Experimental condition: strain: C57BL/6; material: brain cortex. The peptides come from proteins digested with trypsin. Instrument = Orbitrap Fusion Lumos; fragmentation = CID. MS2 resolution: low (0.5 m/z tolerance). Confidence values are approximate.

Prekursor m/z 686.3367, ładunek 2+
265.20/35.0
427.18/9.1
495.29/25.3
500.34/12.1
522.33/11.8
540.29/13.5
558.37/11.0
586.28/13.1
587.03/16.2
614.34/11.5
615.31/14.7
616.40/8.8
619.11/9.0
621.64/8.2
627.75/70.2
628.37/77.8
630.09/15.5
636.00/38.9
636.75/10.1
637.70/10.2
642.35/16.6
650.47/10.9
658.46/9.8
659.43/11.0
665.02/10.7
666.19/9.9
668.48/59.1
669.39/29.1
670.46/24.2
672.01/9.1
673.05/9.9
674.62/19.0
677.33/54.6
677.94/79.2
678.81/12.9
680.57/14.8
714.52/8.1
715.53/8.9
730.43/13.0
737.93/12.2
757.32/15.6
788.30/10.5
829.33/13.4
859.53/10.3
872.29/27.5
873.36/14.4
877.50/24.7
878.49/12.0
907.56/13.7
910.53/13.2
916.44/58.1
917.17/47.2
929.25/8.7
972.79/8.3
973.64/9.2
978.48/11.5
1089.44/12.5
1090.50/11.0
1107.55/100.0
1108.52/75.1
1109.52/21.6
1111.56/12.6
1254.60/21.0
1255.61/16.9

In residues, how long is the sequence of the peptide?
Length: 12 residues.

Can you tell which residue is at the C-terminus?
Valine, i.e. V.

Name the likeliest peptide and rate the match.
* LISSVDDFTEFV - 0.99

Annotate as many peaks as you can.
y2 at 265.20 | y4 at 495.29 | b5 at 500.34 | b6 at 615.31 | y5 at 642.35 | precursor-H2O++ at 677.33 | b7 at 730.43 | y6 at 757.32 | b8-H2O at 859.53 | y7 at 872.29 | y7 13C at 873.36 | b8 at 877.50 | b8 13C at 878.49 | b9 at 978.48 | b10 at 1107.55 | b10 13C at 1108.52 | b11 at 1254.60 | b11 13C at 1255.61